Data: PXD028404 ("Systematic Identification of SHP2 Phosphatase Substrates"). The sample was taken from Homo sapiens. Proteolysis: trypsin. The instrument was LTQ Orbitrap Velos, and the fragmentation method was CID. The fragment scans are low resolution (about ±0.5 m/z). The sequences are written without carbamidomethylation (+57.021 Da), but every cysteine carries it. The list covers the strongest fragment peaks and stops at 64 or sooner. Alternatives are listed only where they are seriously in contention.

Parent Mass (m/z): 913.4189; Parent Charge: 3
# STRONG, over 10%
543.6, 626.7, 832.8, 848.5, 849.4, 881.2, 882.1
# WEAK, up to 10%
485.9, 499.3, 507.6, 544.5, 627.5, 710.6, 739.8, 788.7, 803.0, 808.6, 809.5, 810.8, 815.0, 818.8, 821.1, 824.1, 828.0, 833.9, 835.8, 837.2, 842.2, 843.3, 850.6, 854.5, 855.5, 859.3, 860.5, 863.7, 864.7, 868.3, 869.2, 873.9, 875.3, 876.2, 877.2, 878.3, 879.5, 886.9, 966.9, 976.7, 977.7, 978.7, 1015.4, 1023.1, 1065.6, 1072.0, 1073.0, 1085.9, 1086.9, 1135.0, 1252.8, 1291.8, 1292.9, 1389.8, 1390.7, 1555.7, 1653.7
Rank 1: RLEQTSVRDPS(ph)PEADAPVLGS(ph)PEK (98%)
Modified residues: phosphorylation on S11 and phosphorylation on S21
Chemical formula: C109H182N32O46P2
Calculated monoisotopic mass: 2737.2361 Da
Bond coverage: 4 of 23
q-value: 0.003
From protein: Protein CASC3 (CASC3, O15234)
Residues: 353-376
Taxon: Homo sapiens
Residues the ladder does not order: R1-R8, P10-S11, P12-D15, A16-K24
Assignments:
485.9	b8²⁺
499.3	y5-H3PO4
543.6	b9²⁺
626.7	b11-H3PO4²⁺
739.8	b13-H3PO4²⁺
808.6	y8-H3PO4
809.5	y8-H3PO4 13C
832.8	b15-H3PO4²⁺
868.3	b16-H3PO4²⁺
881.2	p-H3PO4³⁺
977.7	y9
978.7	y9 13C
1065.6	y11-H3PO4
1389.8	y13
1390.7	y13 13C
1555.7	y15-H3PO4
1653.7	y15